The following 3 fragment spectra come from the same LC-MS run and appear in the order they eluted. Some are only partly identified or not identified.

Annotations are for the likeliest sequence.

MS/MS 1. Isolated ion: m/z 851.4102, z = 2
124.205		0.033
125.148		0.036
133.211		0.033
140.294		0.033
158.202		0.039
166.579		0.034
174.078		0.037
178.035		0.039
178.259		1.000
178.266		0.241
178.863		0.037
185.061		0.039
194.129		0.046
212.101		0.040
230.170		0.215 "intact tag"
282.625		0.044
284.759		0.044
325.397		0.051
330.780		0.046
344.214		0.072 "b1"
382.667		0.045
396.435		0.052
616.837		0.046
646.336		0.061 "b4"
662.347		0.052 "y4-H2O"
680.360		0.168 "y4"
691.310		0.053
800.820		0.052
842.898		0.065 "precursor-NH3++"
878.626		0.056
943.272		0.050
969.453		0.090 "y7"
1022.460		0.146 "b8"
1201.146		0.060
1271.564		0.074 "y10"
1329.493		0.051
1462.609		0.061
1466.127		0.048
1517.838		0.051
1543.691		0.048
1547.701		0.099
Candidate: [TMT6plex]-NSSQSSSDGSC[Carbamidomethyl]K[TMT6plex] [moderate]
Precursor neutral mass: 1700.806 Da

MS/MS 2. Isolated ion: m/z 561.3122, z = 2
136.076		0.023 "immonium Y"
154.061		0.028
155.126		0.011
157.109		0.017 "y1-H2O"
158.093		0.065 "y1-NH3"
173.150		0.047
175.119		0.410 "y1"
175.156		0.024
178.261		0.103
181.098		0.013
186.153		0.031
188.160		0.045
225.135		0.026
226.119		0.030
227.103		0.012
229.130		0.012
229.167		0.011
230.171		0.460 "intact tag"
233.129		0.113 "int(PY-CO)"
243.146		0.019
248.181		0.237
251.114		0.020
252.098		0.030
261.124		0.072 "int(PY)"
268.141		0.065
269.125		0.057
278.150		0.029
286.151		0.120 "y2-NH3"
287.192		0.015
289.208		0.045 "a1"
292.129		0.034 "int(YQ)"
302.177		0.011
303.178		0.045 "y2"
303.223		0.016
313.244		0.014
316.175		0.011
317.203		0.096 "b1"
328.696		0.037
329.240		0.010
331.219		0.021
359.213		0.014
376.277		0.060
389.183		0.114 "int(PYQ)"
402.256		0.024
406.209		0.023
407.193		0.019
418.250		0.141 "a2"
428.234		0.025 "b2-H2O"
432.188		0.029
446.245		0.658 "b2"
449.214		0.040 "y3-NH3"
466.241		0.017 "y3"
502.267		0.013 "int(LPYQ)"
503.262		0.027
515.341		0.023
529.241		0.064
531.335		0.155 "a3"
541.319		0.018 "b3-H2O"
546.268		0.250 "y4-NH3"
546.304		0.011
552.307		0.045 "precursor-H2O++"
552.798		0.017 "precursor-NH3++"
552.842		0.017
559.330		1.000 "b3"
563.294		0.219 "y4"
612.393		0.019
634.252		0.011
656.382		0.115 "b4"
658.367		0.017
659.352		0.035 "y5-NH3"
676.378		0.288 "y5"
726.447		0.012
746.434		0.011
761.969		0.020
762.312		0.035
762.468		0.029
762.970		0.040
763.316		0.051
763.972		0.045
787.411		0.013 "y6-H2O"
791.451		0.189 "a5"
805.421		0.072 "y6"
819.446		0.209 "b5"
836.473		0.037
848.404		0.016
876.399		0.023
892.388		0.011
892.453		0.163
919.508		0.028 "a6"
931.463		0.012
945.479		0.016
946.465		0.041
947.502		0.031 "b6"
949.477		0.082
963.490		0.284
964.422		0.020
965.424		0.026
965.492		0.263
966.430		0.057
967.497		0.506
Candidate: [TMT6plex]-SELPYQR [high]
Molecular formula: C47[13C]4H81N12[15N]O15; Precursor error: +1.7 ppm; Matched intensity: 62%; Precursor neutral mass: 1120.610 Da

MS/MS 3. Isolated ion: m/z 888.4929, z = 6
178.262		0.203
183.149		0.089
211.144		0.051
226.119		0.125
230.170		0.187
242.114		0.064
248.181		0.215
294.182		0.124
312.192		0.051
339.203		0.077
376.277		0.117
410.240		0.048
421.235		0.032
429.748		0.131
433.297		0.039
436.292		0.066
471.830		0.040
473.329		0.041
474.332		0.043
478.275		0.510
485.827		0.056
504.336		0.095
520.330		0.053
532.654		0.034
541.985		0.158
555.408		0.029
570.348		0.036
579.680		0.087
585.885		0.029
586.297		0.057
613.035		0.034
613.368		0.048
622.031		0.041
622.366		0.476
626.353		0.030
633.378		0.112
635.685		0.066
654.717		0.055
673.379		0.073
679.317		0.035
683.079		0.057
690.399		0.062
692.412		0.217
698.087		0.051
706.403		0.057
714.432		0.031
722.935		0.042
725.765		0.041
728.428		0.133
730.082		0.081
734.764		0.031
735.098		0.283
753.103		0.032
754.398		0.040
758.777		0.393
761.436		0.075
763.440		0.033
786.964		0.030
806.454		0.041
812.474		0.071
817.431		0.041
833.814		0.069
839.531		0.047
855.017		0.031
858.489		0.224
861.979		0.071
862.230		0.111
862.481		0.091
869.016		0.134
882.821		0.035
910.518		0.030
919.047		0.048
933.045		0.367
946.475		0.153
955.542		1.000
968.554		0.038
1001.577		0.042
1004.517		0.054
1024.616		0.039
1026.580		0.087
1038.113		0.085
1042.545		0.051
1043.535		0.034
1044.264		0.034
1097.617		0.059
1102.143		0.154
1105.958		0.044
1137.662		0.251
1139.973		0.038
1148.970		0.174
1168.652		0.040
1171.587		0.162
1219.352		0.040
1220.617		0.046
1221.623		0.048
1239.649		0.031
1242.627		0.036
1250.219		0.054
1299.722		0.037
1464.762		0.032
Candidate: unknown
Precursor neutral mass: 5324.914 Da

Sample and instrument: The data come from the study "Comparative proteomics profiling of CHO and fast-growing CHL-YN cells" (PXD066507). The sample comes from Cricetulus griseus. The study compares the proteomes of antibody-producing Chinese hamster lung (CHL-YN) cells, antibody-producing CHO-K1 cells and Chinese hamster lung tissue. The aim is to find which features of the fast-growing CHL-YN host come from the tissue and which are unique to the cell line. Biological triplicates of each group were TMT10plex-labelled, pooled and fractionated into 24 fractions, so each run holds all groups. The sample: tmt channels: CHO-K1-IgG cells, CHL-YN-IgG cells, lung tissue (triplicates); fraction: 24. The digest was prepared with trypsin. The peptide ions were fragmented by HCD; the mass spectrometer was Orbitrap Fusion Lumos.